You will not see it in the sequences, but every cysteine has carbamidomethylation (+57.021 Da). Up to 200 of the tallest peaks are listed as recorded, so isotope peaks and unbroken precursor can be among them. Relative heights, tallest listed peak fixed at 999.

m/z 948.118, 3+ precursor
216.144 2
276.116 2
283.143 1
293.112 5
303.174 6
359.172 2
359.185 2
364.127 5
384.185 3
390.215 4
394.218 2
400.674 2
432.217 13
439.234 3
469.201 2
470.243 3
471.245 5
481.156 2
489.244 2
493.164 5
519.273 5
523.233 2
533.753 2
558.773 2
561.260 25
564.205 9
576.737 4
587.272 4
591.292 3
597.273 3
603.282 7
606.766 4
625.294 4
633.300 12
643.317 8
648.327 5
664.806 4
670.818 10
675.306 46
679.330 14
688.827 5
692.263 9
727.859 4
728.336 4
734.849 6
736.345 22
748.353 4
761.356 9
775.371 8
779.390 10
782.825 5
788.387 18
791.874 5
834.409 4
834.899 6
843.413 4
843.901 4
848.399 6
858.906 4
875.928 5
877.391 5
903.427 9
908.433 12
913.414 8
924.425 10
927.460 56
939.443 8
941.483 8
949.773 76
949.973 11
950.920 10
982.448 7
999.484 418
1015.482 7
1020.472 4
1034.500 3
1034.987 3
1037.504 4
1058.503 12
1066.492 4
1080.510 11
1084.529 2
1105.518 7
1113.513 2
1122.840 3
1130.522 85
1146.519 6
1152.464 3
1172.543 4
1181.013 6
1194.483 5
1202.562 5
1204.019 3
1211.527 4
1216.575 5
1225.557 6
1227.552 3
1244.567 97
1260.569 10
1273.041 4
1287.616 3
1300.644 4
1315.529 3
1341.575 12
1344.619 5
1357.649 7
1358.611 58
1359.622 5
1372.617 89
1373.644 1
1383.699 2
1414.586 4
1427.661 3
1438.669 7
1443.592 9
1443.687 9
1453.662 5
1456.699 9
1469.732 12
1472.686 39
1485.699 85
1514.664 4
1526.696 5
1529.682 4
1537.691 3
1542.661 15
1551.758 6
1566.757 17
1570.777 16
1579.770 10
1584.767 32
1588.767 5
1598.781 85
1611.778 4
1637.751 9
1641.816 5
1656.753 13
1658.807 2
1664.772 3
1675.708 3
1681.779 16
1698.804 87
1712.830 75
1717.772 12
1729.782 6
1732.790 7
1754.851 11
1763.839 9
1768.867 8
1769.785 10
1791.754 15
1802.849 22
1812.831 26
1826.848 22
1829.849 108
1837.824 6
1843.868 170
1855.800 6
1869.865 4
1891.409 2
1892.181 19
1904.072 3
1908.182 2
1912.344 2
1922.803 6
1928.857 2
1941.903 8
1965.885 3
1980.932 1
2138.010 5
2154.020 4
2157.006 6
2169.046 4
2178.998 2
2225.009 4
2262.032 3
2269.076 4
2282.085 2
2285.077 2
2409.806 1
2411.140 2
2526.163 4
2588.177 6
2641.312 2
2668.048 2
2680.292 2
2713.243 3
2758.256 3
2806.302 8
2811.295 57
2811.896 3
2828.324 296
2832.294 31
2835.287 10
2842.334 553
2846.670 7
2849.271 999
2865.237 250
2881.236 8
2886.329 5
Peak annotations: nothing assigned
Plausible peptides: unknown
Observed mass: 2841.332 Da

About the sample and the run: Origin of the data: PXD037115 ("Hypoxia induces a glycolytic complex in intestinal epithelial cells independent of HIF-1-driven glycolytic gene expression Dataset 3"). Organism: Homo sapiens. The study asks how hypoxia promotes glycolysis beyond HIF-1-driven transcription of glycolytic enzymes. Rate-limiting glycolytic enzymes were immunoprecipitated from Caco-2 intestinal epithelial cells kept in normoxia or hypoxia (1% O2), and their interactomes were analysed by mass spectrometry. Experimental condition: strain: Caco-2; material: cells. Proteolysis was carried out with trypsin. Which instrument? Q Exactive. These are deconvoluted peaks, so an ion of higher charge, the precursor included, can appear at its 1+ m/z.